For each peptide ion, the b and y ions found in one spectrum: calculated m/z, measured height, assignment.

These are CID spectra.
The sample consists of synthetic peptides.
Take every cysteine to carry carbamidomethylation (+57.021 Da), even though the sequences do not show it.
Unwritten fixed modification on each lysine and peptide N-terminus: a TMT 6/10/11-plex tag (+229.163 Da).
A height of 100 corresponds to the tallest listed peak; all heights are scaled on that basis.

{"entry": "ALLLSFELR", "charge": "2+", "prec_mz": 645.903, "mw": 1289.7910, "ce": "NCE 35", "mz": [288.203,301.207,382.719,414.291,417.246,495.803,527.375,564.314,640.460,651.346,727.492,764.430,874.560,877.514,990.598,1003.603,1116.687], "intensity": [77,23,1,30,3,1,62,7,2,4,32,29,18,23,25,100,16], "assignment": ["y2","b1","y6(2+)","b2","y3","y8(2+)","b3","y4","b4","y5","b5","y6","b6","y7","y8","b7","b8"]}

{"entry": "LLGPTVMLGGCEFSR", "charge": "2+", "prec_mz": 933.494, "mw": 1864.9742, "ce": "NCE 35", "mz": [343.254,409.219,456.338,513.360,528.734,538.262,610.413,677.318,698.293,711.460,755.314,762.371,810.529,812.336,941.569,1054.653,1056.460,1111.675,1155.529,1168.696,1256.576,1328.727,1353.629,1410.650,1457.769,1523.734,1604.838,1691.870], "intensity": [80,13,83,52,1,2,3,2,6,27,12,2,42,50,26,33,56,12,17,5,8,5,58,100,10,64,5,5], "assignment": ["b1","y3","b2","b3","y9(2+)","y4","b4","y12(2+)","y5","b5","y6","y14(2+)","b6","y7","b7","b8","y9","b9","y10","b10","y11","b11","y12","y13","b12","y14","b13","b14"]}

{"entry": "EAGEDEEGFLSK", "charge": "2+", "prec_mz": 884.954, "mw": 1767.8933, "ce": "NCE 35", "mz": [359.213,376.276,430.250,463.308,487.271,576.392,577.301,616.314,723.460,731.341,780.482,860.383,909.524,989.426,1038.567,1046.448,1153.594,1193.516,1282.636,1306.600,1339.658,1393.632,1410.695], "intensity": [19,14,11,26,8,19,3,20,9,100,49,22,21,33,73,12,20,21,4,17,16,9,24], "assignment": ["b1","y1","b2","y2","b3","y3","y8(2+)","b4","y4","b5","y5","b6","y6","b7","y7","b8","y8","b9","y9","b10","y10","b11","y11"]}